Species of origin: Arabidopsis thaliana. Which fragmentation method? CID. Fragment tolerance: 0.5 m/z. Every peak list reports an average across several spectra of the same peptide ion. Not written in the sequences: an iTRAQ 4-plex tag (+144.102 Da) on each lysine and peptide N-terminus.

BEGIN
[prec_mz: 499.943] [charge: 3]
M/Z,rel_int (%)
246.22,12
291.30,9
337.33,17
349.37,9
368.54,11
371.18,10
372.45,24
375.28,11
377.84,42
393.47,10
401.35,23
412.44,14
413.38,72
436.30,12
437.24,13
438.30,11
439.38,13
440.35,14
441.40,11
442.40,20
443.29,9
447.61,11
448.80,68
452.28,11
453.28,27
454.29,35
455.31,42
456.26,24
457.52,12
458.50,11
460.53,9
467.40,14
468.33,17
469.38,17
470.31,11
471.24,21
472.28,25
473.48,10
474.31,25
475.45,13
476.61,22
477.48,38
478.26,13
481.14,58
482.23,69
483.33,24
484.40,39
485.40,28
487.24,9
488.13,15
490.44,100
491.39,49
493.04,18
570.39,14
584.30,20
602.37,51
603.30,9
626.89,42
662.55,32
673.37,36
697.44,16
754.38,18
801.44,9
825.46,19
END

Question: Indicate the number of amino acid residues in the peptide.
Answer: It contains 14 residues.

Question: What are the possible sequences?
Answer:
#1 AGVPDLGAAQDLAR, 0.99

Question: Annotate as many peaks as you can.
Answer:
246.22 → y2
377.84 → b7^2
401.35 → y8^2
413.38 → b8^2
448.80 → b9^2
469.38 → b4
474.31 → y4
570.39 → b11^2
584.30 → b5 or y5-H2O
602.37 → y5
603.30 → y5 13C
626.89 → b12^2
662.55 → b13^2
673.37 → y6
697.44 → b6
754.38 → b7
801.44 → y8
825.46 → b8

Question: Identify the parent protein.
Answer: Protein PLASTID TRANSCRIPTIONALLY ACTIVE 16, chloroplastic (PTAC16, Q9STF2), residues 120 to 133.

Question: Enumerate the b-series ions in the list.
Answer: b4, b6, b7, b8, b9, b11, b12 and b13.

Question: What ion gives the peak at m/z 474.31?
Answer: The signal at m/z 474.31 corresponds to y4, namely the last 4 residues (DLAR), charge 1+.